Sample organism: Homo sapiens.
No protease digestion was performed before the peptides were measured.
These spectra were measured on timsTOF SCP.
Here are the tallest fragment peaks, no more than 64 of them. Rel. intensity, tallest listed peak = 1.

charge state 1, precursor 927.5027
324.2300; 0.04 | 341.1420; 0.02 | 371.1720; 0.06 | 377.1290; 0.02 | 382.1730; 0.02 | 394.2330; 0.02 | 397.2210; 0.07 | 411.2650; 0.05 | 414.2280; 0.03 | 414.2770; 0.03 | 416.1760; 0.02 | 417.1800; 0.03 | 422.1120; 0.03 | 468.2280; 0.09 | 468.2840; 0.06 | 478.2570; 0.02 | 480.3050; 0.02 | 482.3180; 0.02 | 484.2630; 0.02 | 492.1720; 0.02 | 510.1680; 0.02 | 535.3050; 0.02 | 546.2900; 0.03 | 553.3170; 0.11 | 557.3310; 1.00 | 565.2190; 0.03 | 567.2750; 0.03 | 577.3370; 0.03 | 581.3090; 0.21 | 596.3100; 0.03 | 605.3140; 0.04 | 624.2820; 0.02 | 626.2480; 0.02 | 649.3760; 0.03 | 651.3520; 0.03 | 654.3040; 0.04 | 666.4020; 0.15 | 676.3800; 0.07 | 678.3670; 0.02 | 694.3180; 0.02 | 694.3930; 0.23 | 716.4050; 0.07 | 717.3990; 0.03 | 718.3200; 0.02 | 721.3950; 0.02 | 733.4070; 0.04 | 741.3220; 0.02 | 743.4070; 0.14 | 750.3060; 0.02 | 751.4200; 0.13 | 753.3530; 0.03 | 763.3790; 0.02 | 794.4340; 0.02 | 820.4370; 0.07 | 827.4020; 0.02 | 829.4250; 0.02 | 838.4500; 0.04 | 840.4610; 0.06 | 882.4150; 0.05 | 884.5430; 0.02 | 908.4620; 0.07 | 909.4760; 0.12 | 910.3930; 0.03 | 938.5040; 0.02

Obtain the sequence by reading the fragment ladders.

For precursor m/z 927.5027 and charge 1+: neutral mass 926.495 Da.

y fragments, read from the C-terminus, starting with one water and one proton (19.018):
y(n) 557.3310: +538.3132 = residues not identified by this step
y(n) 743.4070: +186.0760 = W
y(n) 840.4610: +97.0540 = P
Mass difference, last y ion to MH+: 87.04 = S

For the b series, read from the N-terminus and start from a proton (1.007):
b(n) 371.1720: +370.1647 = residues not identified by this step
b(n) 468.2280: +97.0560 = P
b(n) 581.3090: +113.0810 = L/I
b(n) 694.3930: +113.0840 = L/I
b(n) 751.4200: +57.0270 = G
b(n) 838.4500: +87.0300 = S
Difference between MH+ less water and the last b ion: 71.04 = A

The peptide SPWPLLGSA is the match, with a theoretical mass of 926.486 Da. The ladders do not distinguish L from I.

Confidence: 99%
Explained peaks: 324.2300 -> int(PLL) | 371.1720 -> b3 | 397.2210 -> int(WPL) | 468.2280 -> b4 | 468.2840 -> int(PLLGS) | 553.3170 -> a5 | 557.3310 -> y6 | 581.3090 -> b5 | 666.4020 -> a6 | 676.3800 -> b6-18 | 694.3930 -> b6 | 733.4070 -> b7-18 | 743.4070 -> y7 | 751.4200 -> b7 | 820.4370 -> b8-18 | 838.4500 -> b8 | 840.4610 -> y8 | 909.4760 -> prec-18